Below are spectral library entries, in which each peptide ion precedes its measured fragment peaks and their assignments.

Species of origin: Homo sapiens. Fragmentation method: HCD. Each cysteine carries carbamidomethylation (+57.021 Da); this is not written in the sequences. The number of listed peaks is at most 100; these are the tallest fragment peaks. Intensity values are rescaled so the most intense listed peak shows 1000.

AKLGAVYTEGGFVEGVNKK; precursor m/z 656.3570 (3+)
102.0548|99 immonium E
112.6104|36
120.0807|337 immonium F
129.1022|1000 y1-H2O
131.4055|40
133.6143|46
136.0757|201 immonium Y
139.8515|38
142.6316|35
145.8618|38
147.1124|62 y1
152.6080|39
170.8700|39
183.1127|45 b2-NH3
200.1393|388 b2
228.1351|63 int GAV
229.1184|49 int VE
231.7186|39
242.1497|106 int LGA
243.1462|61 int NK
270.1796|117
272.1724|45
275.2091|78 y2
289.4774|39
295.2138|88 b3-H2O
299.8581|48
313.2235|179 b3
331.2034|52
370.1878|46
387.2307|68 y7++
389.2531|122 y3
416.1189|47
441.2781|58 b5
460.7652|52 y8++
480.1394|46
489.2731|104 y9++
502.6418|41
517.7888|132 y10++
518.2798|62
540.3461|148 b6
545.3412|408 y5
573.2986|68 y11-H2O++
582.3069|53 y11++
584.3121|82
632.6768|134 y18+++
632.8343|76 y12++
633.3314|81 y12++ isotope
647.3738|53
674.3826|599 y6
687.5991|42
703.4038|104 b7
714.3593|203 y13++
754.9052|39 y14-H2O++
763.8970|129 y14++
770.4362|87
773.4513|432 y7
786.4633|64 b8-H2O
799.4182|90 y15++
804.4626|83 b8
827.9272|306 y16++
850.1810|48
865.3672|43
875.4606|68 y17-H2O++
884.4676|668 y17++
920.5133|153 y8
933.5003|74 b9
941.1570|42
963.6644|43
977.5397|102 y9
978.5206|53
990.5356|59 b10
1034.5610|457 y10
1047.5488|280 b11
1068.7600|43
1139.4102|43
1163.6119|195 y11
1164.6005|76
1194.6179|252 b12
1264.6525|154 y12
1412.8929|39
1421.3785|39
1427.7073|159 y13
1546.0435|44
1657.2286|51
1806.3004|40
ID confidence: confident

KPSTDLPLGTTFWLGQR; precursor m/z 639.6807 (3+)
120.0813|174 immonium F
129.1028|144
159.0918|169 immonium W
173.1289|82
175.1194|98 y1
183.1495|26 int LP-CO
185.0925|23 int PS
199.1806|157
201.1241|30
211.1445|21 int LP
221.1288|55 int TF-CO
227.1763|68
242.1144|58
249.1229|20 int TF
283.1455|28
303.1790|66 y2
321.6755|27 b6++
330.1854|89 y5++
334.1559|72 int FW
360.1546|32
360.1994|850 y3
370.2040|192 b7++
401.1672|23 int PSTD
403.7206|133 y6++
434.7690|59
454.2453|25 y7++
455.2568|95 b9++
473.2842|686 y4
483.2732|26
486.7609|26
496.7764|28 b10-H2O++
497.2778|29 b10-H2O++ isotope
505.7810|94 b10++
514.2500|95 int PSTDL
515.2627|79
524.2788|74 y9-H2O++
529.2661|33 b5
533.3033|71
537.3159|103
538.2946|224
547.3002|432 b11-H2O++
548.2960|29
556.3083|29 b11++
597.8324|53
598.8244|21
606.8364|29
607.3325|29
611.8275|106
618.9991|89
620.8375|131 b12-H2O++
621.9977|25
623.6182|28
627.6737|628
629.3367|106 y11-H2O++
633.6769|654 parent-H2O+++
635.2982|20
642.3467|645 b6
659.3639|1000 y5
661.9623|29
698.9742|28
704.9764|50
713.8719|93 b13-H2O++
722.8813|146 b13++
730.3620|45
742.6713|55
770.4106|104 b14-H2O++
771.6765|21
779.4111|89
787.9559|24
806.4330|828 y6
823.4769|65
835.4233|32
835.9271|56
843.9225|66
844.4221|269
852.4851|233 b8
858.9986|115
868.5269|79
876.9493|20
900.9600|24
907.4783|297 y7
909.5059|194 b9
966.4952|57
992.5360|59 b10-H2O
1008.5309|84 y8
1010.5515|175 b10
1029.5149|28
1047.5337|66 y9-H2O
1057.9675|23
1065.5496|231 y9
1093.5797|103
1111.5929|163 b11
1113.6018|29
1178.6172|32
1240.6707|24 b12-H2O
1241.6340|22 b12-NH3
1242.6681|22
1258.6775|145 b12
1318.7081|22
1627.4679|23
ID confidence: confident

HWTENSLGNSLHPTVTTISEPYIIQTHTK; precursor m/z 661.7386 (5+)
110.0718|232 immonium H
129.1027|62 y1-H2O
130.0655|61
136.0760|242 immonium Y
147.1131|65 y1
148.0608|58
173.1288|935 int SL-CO
183.1135|57 int SL-H2O
187.1080|95
187.1443|110 int TI-CO
199.0718|78 int SE-H2O
201.1237|206 int SL
215.1037|62
215.1393|60 int TI
217.0822|103 int SE
233.1288|318 int PY-CO
239.1146|55 int TH
248.1609|113 y2
249.1606|104
261.1236|311 int PY
261.1461|69
284.1611|102
296.1518|110 a2
314.1351|56 int SEP
324.1460|432 b2
355.1582|54
363.1570|85
369.1535|295 b6-H2O++
374.2078|142 int PYI
378.1598|143 b6++
385.2174|146 y3
411.6990|87
412.1935|101
425.1940|116 b3
481.2546|61
486.2683|197 y4
486.7487|64
487.2639|93
495.7532|90
496.2492|97
509.2481|165
510.2375|72
541.8041|119 y9-H2O++
550.8100|875 y9++
552.8006|81
554.2355|280 b4
587.2983|62
595.8203|78
596.3192|138 y5-H2O
596.8113|57
597.3066|142
606.3250|95 y10-H2O++
614.3267|306 y5
652.7909|140
658.8478|84 y11++
668.2792|337 b5
674.3746|55
703.3804|64
709.4121|57
716.8778|158
717.3791|162
717.8717|90
727.4135|629 y6
737.3013|509 b6-H2O
750.3396|53
755.3116|708 b6
761.4041|166
773.4205|62
773.9236|67
788.3976|53
806.4214|90
808.9380|64
827.3721|56
840.4958|409 y7
850.9567|88
863.4138|67
890.4464|55
907.4609|77
920.9378|53
924.4677|68
929.4479|52 b17-H2O++
973.4844|55
990.5030|146
1003.5564|214 y8
1008.5141|158
1025.5231|56
1064.4524|201
1082.5990|89 y9-H2O
1096.5526|53
1100.6118|1000 y9
1104.5925|69
1121.6003|80
1123.5809|59
1190.6125|86
1191.6187|99
1211.6379|74 y10-H2O
1229.6538|62 y10
1316.6874|182 y11
1320.6620|60
1337.6707|138 b24-NH3++
ID confidence: confident

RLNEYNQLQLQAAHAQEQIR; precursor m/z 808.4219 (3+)
101.0710|198 immonium Q
106.9905|47
109.4378|42
110.0713|207 immonium H
115.3798|36
122.7847|38
122.7874|38
128.4702|44
129.6671|37
135.7393|44
157.3713|36
175.1189|190 y1
231.4555|46
242.1500|186 int QL
243.1091|63 int NQ
256.2606|47
259.6582|42
277.4429|45
327.6164|46
351.9912|39
395.6962|133 b6++
404.2074|126
416.2594|152 y3
441.2332|535 y7++
449.1391|43
459.7246|408 b7++
470.8260|57
476.7470|211 y8++
477.2569|79
491.2621|45
494.2589|74
507.7596|68 b8-NH3++
512.2708|210 y9++
516.2668|273 b8++
517.2609|53
525.2759|75
532.8389|43
545.2999|105 y4
567.2922|56 y10-H2O++
567.7869|122 y10-NH3++
571.7817|120 b9-NH3++
576.2976|97 y10++
576.8096|84
580.2978|240 b9++
622.8272|43
632.8393|221 y11++
636.8405|264 b10++
646.3719|49
662.7604|44
673.3651|345 y5
676.3376|114 b5
696.8653|117 y12++
700.8722|75 b11++
727.8790|64 b12-NH3++
736.3896|253 b12++
744.4007|890 y6
770.0500|209
790.3790|270 b6
791.3995|66
796.3987|72
797.0452|60
797.4193|81
802.4108|101 parent-H2O+++
802.7496|1000 parent-NH3+++
826.4382|105
826.9420|128
831.4736|78
840.4371|190 b14++
865.2495|50
875.9490|170 b15++
881.4600|818 y7
918.4428|648 b7
939.9814|73 b16++
940.4915|131 b16++ isotope
952.4968|684 y8
1003.5129|57
1004.5216|88 b17++
1023.5303|746 y9
1031.5269|527 b8
1033.4940|70
1034.5400|56
1048.9655|52
1068.5282|102 b18++
1069.5120|60
1125.5802|95 y19-NH3++
1134.5496|110 y10-NH3
1151.5892|516 y10
1159.5895|579 b9
1264.6796|318 y11
1272.6720|257 b10
1324.6298|46
1392.7261|171 y12
1400.7498|131 b11
1401.7235|73
1409.3486|54
1471.7518|112 b12
1542.7983|226 b13
1683.4231|49
ID confidence: confident